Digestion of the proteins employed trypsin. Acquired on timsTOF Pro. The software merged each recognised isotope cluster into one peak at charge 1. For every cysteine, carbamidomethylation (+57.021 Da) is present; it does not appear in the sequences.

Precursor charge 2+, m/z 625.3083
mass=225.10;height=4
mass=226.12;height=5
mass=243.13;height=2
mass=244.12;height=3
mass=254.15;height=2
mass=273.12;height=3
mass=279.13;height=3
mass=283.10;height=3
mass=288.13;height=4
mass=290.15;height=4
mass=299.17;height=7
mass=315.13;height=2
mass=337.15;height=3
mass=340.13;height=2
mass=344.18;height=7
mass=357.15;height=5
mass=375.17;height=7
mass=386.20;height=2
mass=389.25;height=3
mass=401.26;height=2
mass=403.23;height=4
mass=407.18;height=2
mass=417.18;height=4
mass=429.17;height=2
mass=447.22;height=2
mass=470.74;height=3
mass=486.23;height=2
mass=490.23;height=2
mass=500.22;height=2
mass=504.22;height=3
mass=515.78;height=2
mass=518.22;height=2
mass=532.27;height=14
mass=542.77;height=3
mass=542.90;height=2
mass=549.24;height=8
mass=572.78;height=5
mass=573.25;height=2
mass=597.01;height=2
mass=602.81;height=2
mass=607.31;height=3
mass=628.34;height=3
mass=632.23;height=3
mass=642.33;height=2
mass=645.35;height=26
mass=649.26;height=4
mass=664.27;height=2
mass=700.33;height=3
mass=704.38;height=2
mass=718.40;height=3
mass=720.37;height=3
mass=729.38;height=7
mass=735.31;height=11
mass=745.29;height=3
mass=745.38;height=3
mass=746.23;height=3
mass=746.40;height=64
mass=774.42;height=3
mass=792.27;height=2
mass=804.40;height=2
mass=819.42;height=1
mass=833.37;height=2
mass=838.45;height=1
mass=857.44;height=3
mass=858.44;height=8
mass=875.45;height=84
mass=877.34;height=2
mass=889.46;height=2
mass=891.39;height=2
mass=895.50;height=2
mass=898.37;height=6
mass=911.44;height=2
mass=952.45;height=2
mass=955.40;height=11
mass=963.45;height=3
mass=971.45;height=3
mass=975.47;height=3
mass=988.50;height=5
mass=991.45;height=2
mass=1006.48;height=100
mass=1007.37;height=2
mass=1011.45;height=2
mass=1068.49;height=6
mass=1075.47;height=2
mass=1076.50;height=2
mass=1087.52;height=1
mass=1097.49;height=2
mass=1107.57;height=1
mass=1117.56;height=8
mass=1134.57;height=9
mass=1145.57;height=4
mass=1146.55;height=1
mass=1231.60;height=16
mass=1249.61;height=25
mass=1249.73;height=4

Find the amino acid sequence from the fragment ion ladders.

Precursor m/z 625.3083, charge 2+, neutral mass 1248.602 Da.

y ladder, read from the C-terminal end, beginning with water plus a proton (19.018):
y2 290.15: +271.13 = possibly D + R (order not shown)
y3 403.23: +113.08 = L/I
y4 532.27: +129.04 = E
y5 645.35: +113.08 = L/I
y6 746.40: +101.05 = T
y7 875.45: +129.05 = E
y8 1006.48: +131.03 = M
y9 1134.57: +128.09 = K
From the final y ion to the full peptide (MH+): 115.04 = D

For the b series, read from the N-terminus and start from a proton (1.007):
b? 375.17: +374.16 = unidentified residues
b? 504.22: +129.05 = E

Together the steps give DKMETLEL(271.13 Da), with each open stretch written as its mass. L = Leu or Ile.

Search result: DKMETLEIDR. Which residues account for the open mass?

271.13 = DR (calculated 271.128)
The peptide's calculated mass is 1248.602 Da.

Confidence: confident, 99%
Assignments: b2-H2O (226.12); internal LE (243.13); y2-NH3 (273.12); y2 (290.15); b3-H2O (357.15); b3 (375.17); y3-NH3 (386.20); y3 (403.23); b4 (504.22); y4 (532.27); y5-NH3 (628.34); y5 (645.35); b6-H2O (700.33); y6-NH3 (729.38); y6 (746.40); y7-H2O (857.44); y7 (875.45); y8 (1006.48); y9-NH3 (1117.56); y9 (1134.57); precursor (1249.61)